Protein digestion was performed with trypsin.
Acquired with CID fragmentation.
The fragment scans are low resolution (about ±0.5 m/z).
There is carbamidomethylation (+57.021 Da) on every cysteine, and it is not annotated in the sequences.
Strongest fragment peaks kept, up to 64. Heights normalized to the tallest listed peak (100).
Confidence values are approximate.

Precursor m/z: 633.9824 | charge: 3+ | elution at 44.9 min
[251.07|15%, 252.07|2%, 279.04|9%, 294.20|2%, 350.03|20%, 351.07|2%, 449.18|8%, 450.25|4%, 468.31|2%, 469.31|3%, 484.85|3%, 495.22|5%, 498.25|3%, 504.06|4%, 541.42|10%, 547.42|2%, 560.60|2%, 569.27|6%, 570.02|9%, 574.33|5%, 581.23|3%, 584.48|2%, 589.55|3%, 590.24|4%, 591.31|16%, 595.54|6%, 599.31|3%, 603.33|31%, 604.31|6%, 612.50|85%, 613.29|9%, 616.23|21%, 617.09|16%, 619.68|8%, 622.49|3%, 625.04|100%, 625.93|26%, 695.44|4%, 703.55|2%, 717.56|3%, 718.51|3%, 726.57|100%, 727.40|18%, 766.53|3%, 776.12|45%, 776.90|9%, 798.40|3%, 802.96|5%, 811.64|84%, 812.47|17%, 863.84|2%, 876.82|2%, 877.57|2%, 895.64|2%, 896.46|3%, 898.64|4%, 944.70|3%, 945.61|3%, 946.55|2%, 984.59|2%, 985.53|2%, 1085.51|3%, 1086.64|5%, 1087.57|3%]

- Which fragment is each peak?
  a2+ = 251.07, b2+ = 279.04, b3+ = 350.03, b3+ M+1 = 351.07, b4+ = 449.18, y4+ = 495.22, y14+++ = 541.42, y10++ = 569.27, b10++ = 603.33, y6+ = 695.44, y12++ = 726.57, y13++ = 776.12, y14++ = 811.64

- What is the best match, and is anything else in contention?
  DYAVWQSRQAAEGYKK
ID confidence: confident

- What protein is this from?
  Surfactin synthase subunit 1 (srfAA, P27206), residues 1220 to 1235.

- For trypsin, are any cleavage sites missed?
  2: after R8 and K15.

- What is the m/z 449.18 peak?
  The peak at m/z 449.18 is b4+: the first 4 residues (DYAV), charge 1+.